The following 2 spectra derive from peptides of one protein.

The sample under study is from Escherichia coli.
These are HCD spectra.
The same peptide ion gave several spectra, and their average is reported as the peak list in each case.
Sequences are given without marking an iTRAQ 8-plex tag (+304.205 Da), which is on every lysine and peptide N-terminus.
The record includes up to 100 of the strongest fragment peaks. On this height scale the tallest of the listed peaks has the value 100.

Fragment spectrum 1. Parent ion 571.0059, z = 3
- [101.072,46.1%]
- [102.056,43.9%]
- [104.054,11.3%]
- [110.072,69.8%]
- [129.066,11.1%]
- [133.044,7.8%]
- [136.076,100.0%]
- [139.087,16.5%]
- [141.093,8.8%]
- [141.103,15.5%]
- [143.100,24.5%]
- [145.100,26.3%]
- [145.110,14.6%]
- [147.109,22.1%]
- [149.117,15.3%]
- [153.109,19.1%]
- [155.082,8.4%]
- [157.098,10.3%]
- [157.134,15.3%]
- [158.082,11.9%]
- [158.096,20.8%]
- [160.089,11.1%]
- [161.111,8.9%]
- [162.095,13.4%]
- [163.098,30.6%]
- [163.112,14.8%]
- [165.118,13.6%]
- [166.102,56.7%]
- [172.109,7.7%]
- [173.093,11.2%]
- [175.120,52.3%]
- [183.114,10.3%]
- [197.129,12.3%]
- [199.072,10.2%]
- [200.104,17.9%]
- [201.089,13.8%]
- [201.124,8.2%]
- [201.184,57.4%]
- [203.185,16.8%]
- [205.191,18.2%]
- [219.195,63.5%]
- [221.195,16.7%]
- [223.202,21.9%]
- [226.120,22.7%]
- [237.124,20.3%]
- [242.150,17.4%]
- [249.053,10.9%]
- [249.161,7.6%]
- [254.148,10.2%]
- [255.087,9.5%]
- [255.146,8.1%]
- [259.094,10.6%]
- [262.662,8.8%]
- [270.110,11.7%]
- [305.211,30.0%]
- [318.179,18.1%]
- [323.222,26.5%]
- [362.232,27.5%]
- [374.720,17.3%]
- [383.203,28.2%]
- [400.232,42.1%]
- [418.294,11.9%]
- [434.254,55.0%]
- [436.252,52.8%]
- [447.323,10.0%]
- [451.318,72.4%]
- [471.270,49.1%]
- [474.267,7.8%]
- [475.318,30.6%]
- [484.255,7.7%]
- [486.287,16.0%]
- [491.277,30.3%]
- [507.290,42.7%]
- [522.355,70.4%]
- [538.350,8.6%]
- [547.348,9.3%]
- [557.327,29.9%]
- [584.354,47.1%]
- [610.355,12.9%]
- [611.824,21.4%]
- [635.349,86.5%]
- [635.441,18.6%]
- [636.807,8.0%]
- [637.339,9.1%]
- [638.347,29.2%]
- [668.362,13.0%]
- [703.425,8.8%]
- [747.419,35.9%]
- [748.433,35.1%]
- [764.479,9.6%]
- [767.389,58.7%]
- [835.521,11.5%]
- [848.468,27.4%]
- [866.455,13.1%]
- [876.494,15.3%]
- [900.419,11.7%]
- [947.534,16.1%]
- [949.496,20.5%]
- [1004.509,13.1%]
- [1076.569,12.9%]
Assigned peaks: {"y1": 451.318, "y2": 522.355, "y3": 635.441, "y4": 764.479, "y5": 835.521, "b1": 436.252, "b2": 507.290, "b3": 635.349, "b4": 748.433, "b5": 876.494, "b6": 947.534, "b7": 1076.569, "imm(Q)": 101.072, "imm(E)": 102.056, "imm(M)": 104.054, "intact tag": 305.211}
Proposed sequence: MAQLQAEIAK - confident

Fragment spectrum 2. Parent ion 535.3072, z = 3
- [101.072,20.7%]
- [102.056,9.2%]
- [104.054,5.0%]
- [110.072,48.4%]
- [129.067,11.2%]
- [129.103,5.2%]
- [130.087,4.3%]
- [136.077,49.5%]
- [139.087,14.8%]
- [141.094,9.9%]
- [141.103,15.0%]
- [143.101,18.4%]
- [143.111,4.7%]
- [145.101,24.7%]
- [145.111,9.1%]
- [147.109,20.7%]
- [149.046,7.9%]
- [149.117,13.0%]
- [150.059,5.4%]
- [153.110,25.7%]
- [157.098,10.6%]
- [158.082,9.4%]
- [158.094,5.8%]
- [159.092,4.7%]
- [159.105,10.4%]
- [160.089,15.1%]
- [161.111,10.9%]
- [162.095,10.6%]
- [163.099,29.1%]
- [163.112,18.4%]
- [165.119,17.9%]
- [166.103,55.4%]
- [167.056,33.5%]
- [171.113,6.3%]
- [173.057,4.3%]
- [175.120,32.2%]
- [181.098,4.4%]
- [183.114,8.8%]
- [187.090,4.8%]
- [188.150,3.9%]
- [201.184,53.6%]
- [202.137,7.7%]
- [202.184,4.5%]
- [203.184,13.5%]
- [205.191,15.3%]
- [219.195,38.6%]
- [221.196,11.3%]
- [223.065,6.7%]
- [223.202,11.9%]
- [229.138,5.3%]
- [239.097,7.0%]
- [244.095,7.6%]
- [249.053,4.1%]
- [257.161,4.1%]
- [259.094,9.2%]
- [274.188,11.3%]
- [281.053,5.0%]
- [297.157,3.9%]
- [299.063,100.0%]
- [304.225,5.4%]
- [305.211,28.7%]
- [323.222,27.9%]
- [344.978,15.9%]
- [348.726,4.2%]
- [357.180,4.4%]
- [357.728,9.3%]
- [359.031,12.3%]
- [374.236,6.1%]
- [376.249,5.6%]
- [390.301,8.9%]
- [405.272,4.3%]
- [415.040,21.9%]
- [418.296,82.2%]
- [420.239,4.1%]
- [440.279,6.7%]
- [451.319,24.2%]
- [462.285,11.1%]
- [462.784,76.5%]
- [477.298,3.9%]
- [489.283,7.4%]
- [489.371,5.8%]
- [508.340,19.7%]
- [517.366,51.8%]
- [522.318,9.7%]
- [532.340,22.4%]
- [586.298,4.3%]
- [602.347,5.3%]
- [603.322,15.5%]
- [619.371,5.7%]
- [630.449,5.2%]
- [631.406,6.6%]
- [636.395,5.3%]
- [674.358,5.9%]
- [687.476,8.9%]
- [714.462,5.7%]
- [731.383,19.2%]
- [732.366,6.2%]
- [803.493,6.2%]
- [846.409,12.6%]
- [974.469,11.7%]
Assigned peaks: {"y1": 175.120, "y2": 274.188, "y4": 489.283, "y5": 603.322, "y6": 674.358, "y7": 731.383, "y8": 846.409, "y10": 974.469, "b1": 418.296, "b2": 517.366, "b3": 630.449, "b4": 687.476, "y1-NH3": 158.094, "y2-NH3": 257.161, "y5-NH3": 586.298, "a1": 390.301, "a2": 489.371, "imm(Q)": 101.072, "intact tag": 305.211}
Proposed sequence: LVIGADGANSQVR - confident

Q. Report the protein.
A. 3-demethoxyubiquinol 3-hydroxylase (ubiF, P75728).

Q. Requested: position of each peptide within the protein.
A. LVIGADGANSQVR (160-172), MAQLQAEIAK (242-251).

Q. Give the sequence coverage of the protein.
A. 23 of 391 residues; coverage 6%.